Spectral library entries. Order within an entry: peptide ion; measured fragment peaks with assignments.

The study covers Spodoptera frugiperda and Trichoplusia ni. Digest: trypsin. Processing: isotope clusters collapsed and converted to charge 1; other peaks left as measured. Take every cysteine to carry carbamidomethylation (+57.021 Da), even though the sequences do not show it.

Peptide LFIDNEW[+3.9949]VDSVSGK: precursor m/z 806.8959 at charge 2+
120.0806 343 Imm-F
120.6652 103
121.5858 121
128.1916 126
129.1015 154 y1-H2O
147.1139 198 y1
156.9540 133
159.9245 145
178.2075 397
178.2399 287
233.1647 999 a2
245.6158 175
261.1600 881 b2
284.1240 202
291.1667 268 y3
335.1955 217
418.6399 172
458.6991 178
592.2894 321 y6
691.3716 241 y7
765.7502 202
881.4409 352 y8
1124.5314 234 y10
1239.5510 297 y11
Chance of being right: 90%

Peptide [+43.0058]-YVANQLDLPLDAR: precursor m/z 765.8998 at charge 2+
120.0809 52
123.9088 26
136.0760 398 Imm-Y
163.3730 32
175.1193 76 y1
178.2100 193
179.0817 435 a1
185.5521 37
207.0767 735 b1
235.1448 76
243.1081 76 int NQ
246.1566 731 y2
306.1456 671 b2
314.1462 86 int ANQ
361.1871 46 y3
377.1828 221 b3
413.2186 65 int VANQ
571.3195 999 y5
619.2884 79 b5
641.3185 71
684.4045 737 y6
799.4279 854 y7
912.5177 772 y8
1040.5677 343 y9
1054.6366 55
1137.5647 47
1154.6228 597 y10
1208.6375 158 y11-NH3
1225.6738 392
1226.6621 224
1451.3470 51
Chance of being right: 85%

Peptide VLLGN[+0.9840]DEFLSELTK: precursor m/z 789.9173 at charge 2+
120.0805 17 Imm-F
129.1021 25 y1-H2O
130.0853 14 y1-NH3
133.5748 12
137.5525 11
147.1127 64 y1
171.1129 30 int LG
185.1651 665 a2
199.1807 98 int LL-CO
213.1598 546 b2
227.1761 16 int LL
233.1652 17 int FL-CO
245.0757 17 int DE
248.1604 93 y2
261.1591 15 int FL
286.1398 35 int LGN[+0.9840]
286.6158 15
330.1658 22 int LSE
358.1614 15
361.2448 95 y3
392.1458 25 int DEF
401.1692 69 int LGN[+0.9840]D
490.2875 66 y4
505.2328 22 int DEFL
512.2039 32
556.5511 17
559.3091 17 y5-H2O
577.3235 244 y5
677.2803 64
690.4006 225 y6
745.3406 18
762.2495 34
798.2264 20
837.4724 219 y7
948.4991 25 y8-H2O
966.5219 130 y8
1006.4418 46
1081.5413 210 y9
1196.5698 194 y10
1253.5925 999 y11
1348.6677 28 y12-H2O
1366.6716 659 y12
Chance of being right: 99%

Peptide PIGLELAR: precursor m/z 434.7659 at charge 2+
120.0810 39
129.1022 20
136.0761 19
158.0919 10 y1-NH3
171.1127 13 int IG
175.1195 109 y1
183.1495 435 a2
210.9497 37
211.1444 55 b2
222.0954 31
227.1025 11
229.1295 10 y2-NH3
267.1175 57
267.1462 11
268.1657 46 b3
273.8516 10
295.1122 12
300.1553 42 int GLE
353.2544 12
359.2416 47 y3
363.0259 11
371.2402 90
418.2159 10
460.2689 13
462.2453 29
488.2851 66 y4
545.2529 196
575.3340 69
601.3738 13 y5
638.0503 11
641.3560 13
658.3892 999 y6
738.3969 40
743.3524 95
771.3393 86
771.4740 408 y7
Chance of being right: 99%

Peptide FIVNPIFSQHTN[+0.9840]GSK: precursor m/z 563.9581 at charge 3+
120.0810 293 Imm-F
129.1022 18 y1-H2O
147.1133 23 y1
169.0970 31
171.1497 17
183.1495 162 int PI-CO
185.1646 24 int IV-CO
186.1241 21 int VN-CO
197.0927 35
199.1444 15
211.1443 93 int PI
212.1038 24 int NP
213.1602 15 int IV
214.1190 122 int VN
233.1651 568 a2
261.1600 257 b2
285.1566 18
291.1666 68 y3
308.1599 30
311.1715 32 int VNP
325.1874 56 int NPI
358.2133 23 int PIF
360.2280 24 b3
396.2617 21
406.1990 35
406.5400 13
424.2568 25 int IVNP
472.2486 15
474.2729 14 b4
487.2999 13
507.2414 74 y5
522.3068 15
569.2364 13
601.2801 13
626.2852 15 y6-H2O
644.2986 106 y6
671.3114 19
696.4126 15
710.3649 13 int PIFSQH
716.3077 23
755.3373 19 y7-NH3
772.3572 36 y7
813.4617 19 b7-H2O
814.4671 43
825.4741 22
841.3871 17 y8-H2O
842.3647 19 y8-NH3
859.3904 299 y8
926.4141 37
927.5812 30
938.5436 20
988.4473 102 y9-H2O
1006.4602 777 y9
1070.4943 15
1119.5449 188 y10
1191.6876 54
1198.5837 102 y11-H2O
1216.5967 999 y11
1295.6029 17
1313.6180 85 y12-NH3
1330.6377 152 y12
1341.6122 18
1412.6906 18 y13-NH3
1429.7097 45 y13
Chance of being right: 99%